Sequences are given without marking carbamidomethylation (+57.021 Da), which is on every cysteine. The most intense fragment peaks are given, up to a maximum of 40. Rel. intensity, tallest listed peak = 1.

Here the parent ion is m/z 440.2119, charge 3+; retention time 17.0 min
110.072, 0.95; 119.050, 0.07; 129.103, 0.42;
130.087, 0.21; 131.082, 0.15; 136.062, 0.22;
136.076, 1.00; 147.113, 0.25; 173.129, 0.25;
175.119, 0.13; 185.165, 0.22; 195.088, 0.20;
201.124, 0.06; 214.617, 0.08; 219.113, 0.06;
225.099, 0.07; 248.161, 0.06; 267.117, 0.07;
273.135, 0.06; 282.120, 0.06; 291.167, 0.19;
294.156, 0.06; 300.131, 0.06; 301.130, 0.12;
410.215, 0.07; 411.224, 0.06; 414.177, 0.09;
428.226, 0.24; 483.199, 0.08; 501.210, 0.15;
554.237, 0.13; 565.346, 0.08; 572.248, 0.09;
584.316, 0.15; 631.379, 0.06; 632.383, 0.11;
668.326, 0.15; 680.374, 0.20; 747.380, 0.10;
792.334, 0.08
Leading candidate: (+42.01)-AYHSAYGVHGSK - 99%
Modified residues: acetylation on the N-terminus | Formula: C59H83N17O18 | Monoisotopic mass: 1317.6102 Da | Cleavages seen: 8 of 11 | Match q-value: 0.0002 | Species: Mus musculus | Observed mass: 1317.614 Da
Peak identities:
110.072, 0.95 "imm. H"; 119.050, 0.07 "?"; 129.103, 0.42 "y1-H2O";
130.087, 0.21 "y1-NH3"; 131.082, 0.15 "?"; 136.062, 0.22 "?";
136.076, 1.00 "imm. Y"; 147.113, 0.25 "y1"; 173.129, 0.25 "?";
175.119, 0.13 "?"; 185.165, 0.22 "?"; 195.088, 0.20 "internal HG";
201.124, 0.06 "?"; 214.617, 0.08 "y4²⁺"; 219.113, 0.06 "?";
225.099, 0.07 "internal HS"; 248.161, 0.06 "?"; 267.117, 0.07 "?";
273.135, 0.06 "internal YH-CO"; 282.120, 0.06 "internal HGS"; 291.167, 0.19 "y3";
294.156, 0.06 "internal GVH"; 300.131, 0.06 "?"; 301.130, 0.12 "internal YH";
410.215, 0.07 "y4-H2O"; 411.224, 0.06 "?"; 414.177, 0.09 "b3";
428.226, 0.24 "y4"; 483.199, 0.08 "b4-H2O"; 501.210, 0.15 "b4";
554.237, 0.13 "b5-H2O"; 565.346, 0.08 "?"; 572.248, 0.09 "b5";
584.316, 0.15 "y6"; 631.379, 0.06 "?"; 632.383, 0.11 "?";
668.326, 0.15 "?"; 680.374, 0.20 "?"; 747.380, 0.10 "y7";
792.334, 0.08 "b7"

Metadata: Species of origin: Mus musculus. The sample: strain: C57BL/6J; material: isolated lung alveolar type 2 cells; genotype: Sftpc I73T knock-in with Emc3 deletion in AT2 cells (I73T/CreERT;Emc3 flox/flox). The sample was digested using trypsin. Fragment spectra were generated by HCD and measured on Q Exactive HF.